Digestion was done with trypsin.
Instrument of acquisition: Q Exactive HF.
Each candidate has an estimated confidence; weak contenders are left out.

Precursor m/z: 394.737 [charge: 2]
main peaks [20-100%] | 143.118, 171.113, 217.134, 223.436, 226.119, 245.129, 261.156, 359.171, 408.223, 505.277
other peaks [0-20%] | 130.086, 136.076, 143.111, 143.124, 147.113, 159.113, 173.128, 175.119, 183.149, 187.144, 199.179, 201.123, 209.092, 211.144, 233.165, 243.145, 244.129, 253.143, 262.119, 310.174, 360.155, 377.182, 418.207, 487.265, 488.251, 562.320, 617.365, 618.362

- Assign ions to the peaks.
  147.113 [y1] | 261.156 [y2] | 408.223 [y3] | 505.277 [y4] | 253.143 [y4 2+] | 618.362 [y5] | 171.113 [b2] | 130.086 [y1-NH3] | 243.145 [y2-H2O] | 244.129 [y2-NH3] | 487.265 [y4-H2O] | 488.251 [y4-NH3] | 143.118 [a2] | 183.149 [int. IP-CO] | 211.144 [int. IP] | 217.134 [int. PF-CO] | 245.129 [int. PF] | 262.119 [int. FN] | 359.171 [int. PFN]

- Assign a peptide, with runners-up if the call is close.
  #1 GLIPFNK [0.99]